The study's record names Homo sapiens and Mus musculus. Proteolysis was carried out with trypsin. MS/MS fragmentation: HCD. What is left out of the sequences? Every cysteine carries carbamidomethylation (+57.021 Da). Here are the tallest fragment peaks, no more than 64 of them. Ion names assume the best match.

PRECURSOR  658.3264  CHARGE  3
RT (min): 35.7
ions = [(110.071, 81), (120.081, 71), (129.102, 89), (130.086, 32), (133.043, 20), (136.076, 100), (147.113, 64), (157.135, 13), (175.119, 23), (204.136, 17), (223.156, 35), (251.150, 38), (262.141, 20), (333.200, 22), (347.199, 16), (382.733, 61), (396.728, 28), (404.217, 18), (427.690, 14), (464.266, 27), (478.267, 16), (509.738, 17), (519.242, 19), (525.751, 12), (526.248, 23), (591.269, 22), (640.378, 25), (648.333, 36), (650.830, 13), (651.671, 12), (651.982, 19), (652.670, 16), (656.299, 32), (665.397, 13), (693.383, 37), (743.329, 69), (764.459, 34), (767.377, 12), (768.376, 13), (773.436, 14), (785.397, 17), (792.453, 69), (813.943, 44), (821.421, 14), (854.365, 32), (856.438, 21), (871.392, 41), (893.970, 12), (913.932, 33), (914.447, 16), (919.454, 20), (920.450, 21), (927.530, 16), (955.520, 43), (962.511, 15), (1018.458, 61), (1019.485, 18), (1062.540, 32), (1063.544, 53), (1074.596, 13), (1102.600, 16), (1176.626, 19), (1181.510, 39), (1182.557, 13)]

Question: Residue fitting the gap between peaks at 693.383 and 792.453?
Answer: The gap comes to 99.070. The residue that fits is valine (V), residue mass 99.068.

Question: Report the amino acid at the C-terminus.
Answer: K (lysine).

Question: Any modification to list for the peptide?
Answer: Negative.

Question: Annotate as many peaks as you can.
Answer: 110.071 is immonium H; 120.081 is immonium F; 129.102 is y1-H2O; 130.086 is y1-NH3; 136.076 is immonium Y; 147.113 is y1; 262.141 is y2; 347.199 is b6(2+); 396.728 is b7(2+); 404.217 is y4; 427.690 is y8-NH3(2+); 478.267 is b8(2+); 509.738 is y9(2+); 519.242 is y5; 591.269 is y10(2+); 650.830 is b11-NH3(2+); 656.299 is y6; 693.383 is b6; 743.329 is y7; 764.459 is a7; 785.397 is b13(2+); 792.453 is b7; 854.365 is y8-NH3; 871.392 is y8; 913.932 is b16(2+); 955.520 is b8; 1018.458 is y9; 1074.596 is a9; 1102.600 is b9; 1181.510 is y10

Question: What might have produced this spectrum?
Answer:
1. KRGFGFVYFQSHDAADK: 99%